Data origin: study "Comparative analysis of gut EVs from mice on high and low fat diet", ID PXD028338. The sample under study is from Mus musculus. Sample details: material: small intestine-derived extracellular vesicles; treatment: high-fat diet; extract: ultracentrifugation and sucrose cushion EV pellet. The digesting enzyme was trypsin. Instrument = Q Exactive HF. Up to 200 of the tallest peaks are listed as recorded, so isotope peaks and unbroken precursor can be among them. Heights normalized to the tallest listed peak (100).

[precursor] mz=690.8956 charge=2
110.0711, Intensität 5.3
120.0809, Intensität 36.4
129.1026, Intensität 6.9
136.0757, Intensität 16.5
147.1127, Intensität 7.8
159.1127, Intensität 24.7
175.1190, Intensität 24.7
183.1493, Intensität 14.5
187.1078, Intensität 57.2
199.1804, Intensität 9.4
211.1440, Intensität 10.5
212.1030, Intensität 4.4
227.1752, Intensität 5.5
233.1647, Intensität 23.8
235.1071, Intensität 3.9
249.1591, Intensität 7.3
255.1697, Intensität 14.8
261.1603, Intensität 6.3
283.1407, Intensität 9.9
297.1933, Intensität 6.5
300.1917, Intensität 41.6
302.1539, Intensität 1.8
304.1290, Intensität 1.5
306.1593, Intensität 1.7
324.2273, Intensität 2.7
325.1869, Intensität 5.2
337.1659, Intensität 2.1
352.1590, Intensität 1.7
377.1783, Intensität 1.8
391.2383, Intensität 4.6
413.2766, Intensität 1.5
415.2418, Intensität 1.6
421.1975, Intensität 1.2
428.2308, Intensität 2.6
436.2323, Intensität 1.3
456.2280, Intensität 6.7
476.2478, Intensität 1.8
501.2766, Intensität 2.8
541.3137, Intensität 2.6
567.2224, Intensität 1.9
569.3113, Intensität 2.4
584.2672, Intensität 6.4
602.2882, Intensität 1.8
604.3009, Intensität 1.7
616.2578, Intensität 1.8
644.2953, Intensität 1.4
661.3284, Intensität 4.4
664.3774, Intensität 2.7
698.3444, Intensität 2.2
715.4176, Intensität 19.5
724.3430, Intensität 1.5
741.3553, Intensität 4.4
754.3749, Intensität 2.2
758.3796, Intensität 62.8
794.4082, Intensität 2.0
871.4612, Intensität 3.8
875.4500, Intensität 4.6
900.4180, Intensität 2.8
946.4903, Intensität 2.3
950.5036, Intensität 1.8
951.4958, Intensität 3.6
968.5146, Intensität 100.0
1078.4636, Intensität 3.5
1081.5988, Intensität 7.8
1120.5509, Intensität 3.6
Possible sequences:
1. SVILPLPGQSVDR [almost certain]
Formula: C61H105N17O19
Monoisotopic mass: 1379.7773 Da
Error: -0.4 ppm
Intensity explained: 63%
Bond coverage: 9 of 12
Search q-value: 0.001
Protein's organism: Bos taurus
Measured neutral mass: 1379.777 Da
Residues the ladder does not order: S1-V2, S10-D12
Ion assignments: 175.12: y1; 476.25: y4; 604.30: y5; 661.33: y6; 758.38: y7; 871.46: y8; 436.23: y8²⁺; 968.51: y9; 1081.60: y10; 187.11: b2; 300.19: b3; 413.28: b4; 644.30: y6-NH3; 741.36: y7-NH3; 950.50: y9-H2O; 951.50: y9-NH3; 159.11: a2; 183.15: internal LP-CO; 199.18: internal IL-CO; 211.14: internal LP; 227.18: internal IL; 283.14: internal PGQ; 324.23: internal ILP; 584.27: internal PGQSVD